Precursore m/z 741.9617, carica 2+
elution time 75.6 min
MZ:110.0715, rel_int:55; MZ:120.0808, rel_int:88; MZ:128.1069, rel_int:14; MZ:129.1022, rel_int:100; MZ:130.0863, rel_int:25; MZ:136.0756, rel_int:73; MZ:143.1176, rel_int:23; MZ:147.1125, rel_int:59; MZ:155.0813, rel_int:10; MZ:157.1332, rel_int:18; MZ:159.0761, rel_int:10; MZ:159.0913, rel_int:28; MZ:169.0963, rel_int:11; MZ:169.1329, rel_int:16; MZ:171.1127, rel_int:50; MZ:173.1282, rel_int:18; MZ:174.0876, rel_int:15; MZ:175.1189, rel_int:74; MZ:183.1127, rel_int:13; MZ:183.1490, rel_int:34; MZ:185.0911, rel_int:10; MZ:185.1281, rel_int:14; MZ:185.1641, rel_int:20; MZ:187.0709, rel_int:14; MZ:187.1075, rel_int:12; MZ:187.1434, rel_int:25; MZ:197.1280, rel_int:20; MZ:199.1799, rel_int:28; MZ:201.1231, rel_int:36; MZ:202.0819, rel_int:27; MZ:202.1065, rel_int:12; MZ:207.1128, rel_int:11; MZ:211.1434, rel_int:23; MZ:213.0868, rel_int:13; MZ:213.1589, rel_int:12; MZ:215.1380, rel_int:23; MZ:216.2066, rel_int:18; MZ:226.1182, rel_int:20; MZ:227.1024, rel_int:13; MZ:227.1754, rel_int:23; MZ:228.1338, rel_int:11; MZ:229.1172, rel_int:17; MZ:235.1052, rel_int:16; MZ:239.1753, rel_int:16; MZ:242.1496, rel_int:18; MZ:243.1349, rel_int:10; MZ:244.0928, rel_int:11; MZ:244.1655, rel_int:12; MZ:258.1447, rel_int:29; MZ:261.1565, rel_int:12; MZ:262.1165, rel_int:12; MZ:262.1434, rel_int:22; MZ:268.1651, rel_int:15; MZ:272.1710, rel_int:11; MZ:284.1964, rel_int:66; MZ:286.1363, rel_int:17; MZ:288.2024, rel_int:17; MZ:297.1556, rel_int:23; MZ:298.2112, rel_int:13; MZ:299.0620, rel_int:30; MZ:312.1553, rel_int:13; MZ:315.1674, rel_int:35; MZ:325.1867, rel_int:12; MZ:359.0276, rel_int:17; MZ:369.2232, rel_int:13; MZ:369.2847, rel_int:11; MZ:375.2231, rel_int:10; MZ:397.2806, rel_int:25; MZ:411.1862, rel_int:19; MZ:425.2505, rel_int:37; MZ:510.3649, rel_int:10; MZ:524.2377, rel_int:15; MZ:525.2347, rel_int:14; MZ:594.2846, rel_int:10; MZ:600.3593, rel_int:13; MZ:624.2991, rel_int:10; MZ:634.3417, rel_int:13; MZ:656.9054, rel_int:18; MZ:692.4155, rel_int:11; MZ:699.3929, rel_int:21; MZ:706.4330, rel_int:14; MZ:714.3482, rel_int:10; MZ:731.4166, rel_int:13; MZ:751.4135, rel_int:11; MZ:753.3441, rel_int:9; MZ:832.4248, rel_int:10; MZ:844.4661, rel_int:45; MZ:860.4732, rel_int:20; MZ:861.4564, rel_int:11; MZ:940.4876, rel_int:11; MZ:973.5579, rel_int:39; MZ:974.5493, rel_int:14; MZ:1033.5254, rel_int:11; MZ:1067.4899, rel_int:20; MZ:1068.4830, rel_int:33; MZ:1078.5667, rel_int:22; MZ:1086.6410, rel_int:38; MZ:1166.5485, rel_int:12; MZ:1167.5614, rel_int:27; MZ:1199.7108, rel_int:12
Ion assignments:
  129.1022 y1-H2O
  130.0863 y1-NH3
  143.1176 a2
  147.1125 y1
  171.1127 b2
  262.1434 y2
  284.1964 b3
  298.2112 int. ALL
  369.2847 a4
  375.2231 y3
  397.2806 b4
  510.3649 b5
  600.3593 y10(2+)
  656.9054 y11(2+)
  692.4155 y12(2+)
  860.4732 y7
  973.5579 y8
  1086.6410 y9
  1199.7108 y10
Peptide call: VALLLLEKEVLDK
ID confidence: 0.99
Chemical formula: C69H123N15O20 | Calculated mass: 1481.9069 Da | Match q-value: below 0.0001 | Species: Mus musculus

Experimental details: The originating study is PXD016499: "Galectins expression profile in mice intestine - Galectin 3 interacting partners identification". Derived from Mus musculus. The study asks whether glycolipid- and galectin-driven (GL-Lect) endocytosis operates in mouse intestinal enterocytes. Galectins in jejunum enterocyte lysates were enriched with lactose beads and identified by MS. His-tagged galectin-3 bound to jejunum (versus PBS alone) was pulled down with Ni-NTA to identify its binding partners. Sample details: strain: C57BL/6; material: jejunum enterocytes. Protease for the digest: trypsin. Precursors were fragmented using HCD.